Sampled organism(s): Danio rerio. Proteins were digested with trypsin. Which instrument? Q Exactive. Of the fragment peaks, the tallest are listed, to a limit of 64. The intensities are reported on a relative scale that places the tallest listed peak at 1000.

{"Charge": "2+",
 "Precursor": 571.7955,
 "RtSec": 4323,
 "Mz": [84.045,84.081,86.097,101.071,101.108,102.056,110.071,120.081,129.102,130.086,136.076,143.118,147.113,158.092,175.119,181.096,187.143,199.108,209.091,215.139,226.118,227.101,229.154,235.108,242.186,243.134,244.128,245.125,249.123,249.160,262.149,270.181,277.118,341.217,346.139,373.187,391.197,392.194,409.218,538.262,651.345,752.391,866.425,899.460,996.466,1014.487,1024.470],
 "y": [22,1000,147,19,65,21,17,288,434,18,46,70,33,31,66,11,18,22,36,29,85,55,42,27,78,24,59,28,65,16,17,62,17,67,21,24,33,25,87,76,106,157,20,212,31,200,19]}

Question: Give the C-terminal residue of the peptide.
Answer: R (arginine).

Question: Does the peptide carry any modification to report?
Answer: None to report.

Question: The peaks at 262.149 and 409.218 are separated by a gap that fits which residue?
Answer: The interval measures 147.069 and matches phenylalanine (F), residue mass 147.068.

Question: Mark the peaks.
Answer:
y1 +R: 175.119
y2 +S: 262.149
y3 +F: 409.218
y4 +E: 538.262
y5 +L: 651.345
y6 +T: 752.391
y7 +F: 899.460
y8 +D: 1014.487
b2 +KD: 244.128
b3 +F: 391.197
y1-NH3: 158.092
y2-NH3: 245.125
y3-NH3: 392.194
b2-H2O: 226.118
b2-NH3: 227.101
b3-H2O: 373.187
a1: 101.108
int(TL-CO): 187.143
int(TL): 215.139
int(FS): 235.108
int(LE): 243.134
int(FT): 249.123
int(EF): 277.118
imm E-H2O: 84.045
imm K-NH3: 84.081
imm L/I: 86.097
imm E: 102.056
imm F: 120.081

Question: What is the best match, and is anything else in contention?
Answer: {"KDFTLEFSR": "confident, 99%"}

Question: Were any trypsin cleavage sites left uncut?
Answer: 1; cleavage was missed after K1.

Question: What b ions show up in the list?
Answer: b2 and b3.